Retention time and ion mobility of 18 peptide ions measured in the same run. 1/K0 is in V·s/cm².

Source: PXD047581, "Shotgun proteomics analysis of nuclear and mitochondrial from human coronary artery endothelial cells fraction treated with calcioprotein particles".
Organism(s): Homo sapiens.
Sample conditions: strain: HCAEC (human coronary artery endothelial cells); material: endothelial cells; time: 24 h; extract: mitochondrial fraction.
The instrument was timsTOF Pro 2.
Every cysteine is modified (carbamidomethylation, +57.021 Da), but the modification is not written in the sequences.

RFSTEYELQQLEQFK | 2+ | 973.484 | 36.5 min | 1.148
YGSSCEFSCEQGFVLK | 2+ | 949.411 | 31.3 min | 1.100
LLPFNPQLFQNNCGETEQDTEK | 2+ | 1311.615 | 43.3 min | 1.306
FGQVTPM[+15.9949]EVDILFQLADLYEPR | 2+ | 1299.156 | 53.8 min | 1.355
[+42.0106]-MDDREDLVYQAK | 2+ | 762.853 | 24.6 min | 1.026
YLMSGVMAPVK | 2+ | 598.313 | 30.2 min | 0.918
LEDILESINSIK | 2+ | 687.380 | 42.6 min | 0.975
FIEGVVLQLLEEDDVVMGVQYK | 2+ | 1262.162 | 53.9 min | 1.327
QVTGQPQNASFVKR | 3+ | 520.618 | 11.0 min | 0.818
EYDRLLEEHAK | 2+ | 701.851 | 12.5 min | 0.986
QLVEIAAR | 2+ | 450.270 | 17.9 min | 0.798
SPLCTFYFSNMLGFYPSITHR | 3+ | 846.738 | 50.9 min | 1.036
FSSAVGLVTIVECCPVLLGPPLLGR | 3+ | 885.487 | 53.2 min | 1.060
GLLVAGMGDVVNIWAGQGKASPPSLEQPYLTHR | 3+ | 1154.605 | 49.9 min | 1.162
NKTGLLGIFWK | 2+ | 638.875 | 40.2 min | 0.957
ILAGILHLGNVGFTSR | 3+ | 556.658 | 42.3 min | 0.811
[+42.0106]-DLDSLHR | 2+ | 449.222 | 14.2 min | 0.793
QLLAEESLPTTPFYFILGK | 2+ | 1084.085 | 52.8 min | 1.233